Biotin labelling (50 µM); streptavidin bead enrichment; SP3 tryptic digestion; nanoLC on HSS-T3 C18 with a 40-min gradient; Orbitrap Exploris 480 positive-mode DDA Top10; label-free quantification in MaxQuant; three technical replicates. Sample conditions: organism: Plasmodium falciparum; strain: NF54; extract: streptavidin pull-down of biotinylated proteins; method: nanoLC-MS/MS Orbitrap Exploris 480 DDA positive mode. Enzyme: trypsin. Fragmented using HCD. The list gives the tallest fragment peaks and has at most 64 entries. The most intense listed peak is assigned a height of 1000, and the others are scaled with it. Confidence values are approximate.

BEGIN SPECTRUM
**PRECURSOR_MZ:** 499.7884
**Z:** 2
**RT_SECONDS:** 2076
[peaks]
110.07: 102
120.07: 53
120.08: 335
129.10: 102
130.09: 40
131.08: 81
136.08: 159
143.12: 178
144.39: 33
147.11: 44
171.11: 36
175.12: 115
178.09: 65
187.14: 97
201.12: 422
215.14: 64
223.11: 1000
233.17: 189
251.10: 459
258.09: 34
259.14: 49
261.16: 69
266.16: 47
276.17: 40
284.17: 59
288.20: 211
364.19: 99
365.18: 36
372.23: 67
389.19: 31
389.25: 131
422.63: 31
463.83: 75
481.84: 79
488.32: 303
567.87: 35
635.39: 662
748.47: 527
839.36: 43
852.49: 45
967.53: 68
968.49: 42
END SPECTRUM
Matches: {"SYLFVLTR": "high"}
Mods: none
Formula: C48H75N11O12
Matched intensity: 69%
Backbone bonds with an ion: 6 of 7
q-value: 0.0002
Residues the ladder does not order: S1-Y2
Peaks accounted for: 175.12 y1, 276.17 y2, 389.25 y3, 488.32 y4, 635.39 y5, 748.47 y6, 251.10 b2, 364.19 b3, 259.14 y2-NH3, 372.23 y3-NH3, 223.11 a2, 187.14 internal-LT-CO, 215.14 internal-LT, 233.17 internal-LF-CO, 261.16 internal-LF, 120.08 imm. F, 136.08 imm. Y